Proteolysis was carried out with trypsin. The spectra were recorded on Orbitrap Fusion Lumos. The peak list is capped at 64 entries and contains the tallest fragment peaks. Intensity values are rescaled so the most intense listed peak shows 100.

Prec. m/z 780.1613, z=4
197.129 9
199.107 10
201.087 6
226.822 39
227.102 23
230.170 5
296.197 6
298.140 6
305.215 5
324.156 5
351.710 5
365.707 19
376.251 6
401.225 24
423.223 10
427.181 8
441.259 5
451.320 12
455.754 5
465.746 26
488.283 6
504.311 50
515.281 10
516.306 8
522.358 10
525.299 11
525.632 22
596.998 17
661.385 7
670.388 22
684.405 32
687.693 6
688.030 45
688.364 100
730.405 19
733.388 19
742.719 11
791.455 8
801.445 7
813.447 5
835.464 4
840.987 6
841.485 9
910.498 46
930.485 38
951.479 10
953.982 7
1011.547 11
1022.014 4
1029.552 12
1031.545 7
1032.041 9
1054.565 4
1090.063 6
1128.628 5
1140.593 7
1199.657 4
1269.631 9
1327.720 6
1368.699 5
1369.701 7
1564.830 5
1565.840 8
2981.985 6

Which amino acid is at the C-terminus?
R (arginine).

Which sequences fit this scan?
#1 (+304.21)-AQPEAEVVAQPEPVVEETPEPVAIER [near certain]

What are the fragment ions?
PVV internal = 296.197; PEA internal = 298.140; whole tag = 305.215; PEP internal = 324.156; b1 = 376.251; PEPV internal = 423.223; PEAE internal = 427.181; y8 2+ = 455.754; y4 = 488.283; b2 = 504.311; y6 = 684.405; b4 = 730.405; b5 = 801.445; y7 = 813.447; y8 = 910.498; b6 = 930.485; y17-NH3 2+ = 951.479; y9 = 1011.547; b7 = 1029.552; b8 = 1128.628; y10 = 1140.593; b9 = 1199.657; y11 = 1269.631; b10 = 1327.720; y12 = 1368.699; y12 iso1 = 1369.701; y14 = 1564.830; y14 iso1 = 1565.840

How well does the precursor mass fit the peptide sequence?
From the calculated m/z, 780.1623, an error of -1.3 ppm follows.

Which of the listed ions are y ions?
y4, y6, y7, y8, y9, y10, y11, y12 and y14.

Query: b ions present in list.
b1, b2, b4, b5, b6, b7, b8, b9 and b10.

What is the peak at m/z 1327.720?
What appears at m/z 1327.720 is b10, namely the first 10 residues (AQPEAEVVAQ), charge 1+.